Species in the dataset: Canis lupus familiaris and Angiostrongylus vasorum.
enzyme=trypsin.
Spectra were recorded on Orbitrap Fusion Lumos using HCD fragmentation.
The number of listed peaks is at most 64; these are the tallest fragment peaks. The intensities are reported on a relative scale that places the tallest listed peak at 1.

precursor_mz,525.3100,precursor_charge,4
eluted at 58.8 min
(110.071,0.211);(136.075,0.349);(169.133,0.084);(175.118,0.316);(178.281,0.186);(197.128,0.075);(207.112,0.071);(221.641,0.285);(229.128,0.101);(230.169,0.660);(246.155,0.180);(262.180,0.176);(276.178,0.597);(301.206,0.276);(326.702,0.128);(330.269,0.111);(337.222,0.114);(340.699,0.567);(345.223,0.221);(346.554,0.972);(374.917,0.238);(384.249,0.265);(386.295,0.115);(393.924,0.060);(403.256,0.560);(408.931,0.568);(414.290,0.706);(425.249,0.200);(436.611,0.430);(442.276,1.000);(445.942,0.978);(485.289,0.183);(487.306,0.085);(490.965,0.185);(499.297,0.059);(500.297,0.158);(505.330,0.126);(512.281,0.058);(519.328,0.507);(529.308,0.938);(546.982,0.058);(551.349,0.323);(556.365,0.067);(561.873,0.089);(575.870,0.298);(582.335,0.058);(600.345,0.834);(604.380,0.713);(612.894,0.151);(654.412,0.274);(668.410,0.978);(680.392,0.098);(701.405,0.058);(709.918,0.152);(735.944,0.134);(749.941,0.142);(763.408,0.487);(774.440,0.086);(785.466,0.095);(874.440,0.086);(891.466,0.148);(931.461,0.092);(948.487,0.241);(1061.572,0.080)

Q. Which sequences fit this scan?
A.
#1 (tmt)-AIHEK(tmt)LGQYASPVAR (firm)

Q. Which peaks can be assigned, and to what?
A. 110.071 = imm. H, 136.075 = imm. Y, 169.133 = int. PV-CO, 175.118 = y1+, 197.128 = int. PV, 221.641 = y4++, 229.128 = y2-NH3+, 230.169 = whole tag, 246.155 = y2+, 276.178 = b3++, 301.206 = b1+, 340.699 = b4++, 345.223 = y3+, 346.554 = b5+++, 384.249 = b6+++, 386.295 = a2+, 403.256 = b7+++, 414.290 = b2+, 425.249 = y4-NH3+, 442.276 = y4+, 445.942 = b8+++, 487.306 = int. EK(tmt), 500.297 = b9+++, 512.281 = y5-NH3+, 519.328 = b5++, 529.308 = y5+, 551.349 = b3+, 575.870 = b6++, 582.335 = y6-H2O+, 600.345 = y6+, 604.380 = b7++, 668.410 = b8++, 680.392 = b4+, 701.405 = y11-NH3++, 709.918 = y11++, 749.941 = b9++, 763.408 = y7+, 774.440 = y12++, 785.466 = b10++, 874.440 = y8-NH3+, 891.466 = y8+, 931.461 = y9-NH3+, 948.487 = y9+, 1061.572 = y10+

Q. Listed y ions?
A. y1, y2, y3, y4, y5, y6, y7, y8, y9, y10, y11 and y12.

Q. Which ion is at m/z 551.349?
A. m/z 551.349 is identified as b3+, representing the first 3 residues (AIH), charge 1+.

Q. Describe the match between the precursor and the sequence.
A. A theoretical m/z of 525.3098 puts the error at +0.4 ppm.